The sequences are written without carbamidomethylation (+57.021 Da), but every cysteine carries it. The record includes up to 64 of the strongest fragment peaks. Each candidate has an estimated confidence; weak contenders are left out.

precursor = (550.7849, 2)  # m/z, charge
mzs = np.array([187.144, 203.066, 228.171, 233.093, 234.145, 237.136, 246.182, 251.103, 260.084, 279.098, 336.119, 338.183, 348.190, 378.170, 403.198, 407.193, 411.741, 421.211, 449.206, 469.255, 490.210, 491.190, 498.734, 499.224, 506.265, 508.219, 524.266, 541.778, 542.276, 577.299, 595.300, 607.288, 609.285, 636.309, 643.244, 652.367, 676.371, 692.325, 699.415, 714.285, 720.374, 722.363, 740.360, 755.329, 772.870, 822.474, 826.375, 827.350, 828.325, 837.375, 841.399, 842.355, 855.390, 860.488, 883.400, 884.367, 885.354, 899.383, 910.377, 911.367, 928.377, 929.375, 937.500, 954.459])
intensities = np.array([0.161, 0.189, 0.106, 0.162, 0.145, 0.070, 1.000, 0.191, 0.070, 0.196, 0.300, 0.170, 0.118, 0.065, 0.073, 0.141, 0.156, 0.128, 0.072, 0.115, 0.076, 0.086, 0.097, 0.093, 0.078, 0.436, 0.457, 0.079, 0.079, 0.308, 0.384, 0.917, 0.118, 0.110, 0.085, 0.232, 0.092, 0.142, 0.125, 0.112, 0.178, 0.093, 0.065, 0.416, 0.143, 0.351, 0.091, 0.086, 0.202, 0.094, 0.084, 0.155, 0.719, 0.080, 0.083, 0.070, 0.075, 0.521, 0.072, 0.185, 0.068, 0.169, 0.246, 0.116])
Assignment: YDGLKYDVK
Certainty: 99%
Chemical formula: C51H77N11O16; Calculated monoisotopic mass: 1099.5550 Da; Protein match: Translin (TSN, Q15631); Species: Homo sapiens; Measured neutral mass: 1099.555 Da; Order not shown by the fragments: none
Assigned peaks:
ion	m/z
y2-H2O	228.171
y2	246.182
a2	251.103
b2	279.098
b3	336.119
internal-YDV	378.170
internal-KYD	407.193
y7++	411.741
a4	421.211
b4	449.206
y8++	469.255
y4-H2O	506.265
precursor-H2O++	541.778
precursor-NH3++	542.276
b5	577.299
y5	652.367
b6	740.360
y7	822.474
b7-H2O	837.375
b7	855.390
y8	937.500
b8	954.459

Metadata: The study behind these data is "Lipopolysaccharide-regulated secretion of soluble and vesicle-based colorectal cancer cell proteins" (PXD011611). The sample was sourced from Homo sapiens. Conditions of this sample: health: colorectal cancer. Peptides were produced with trypsin as the protease. The instrument was Q Exactive, and the fragmentation method was HCD.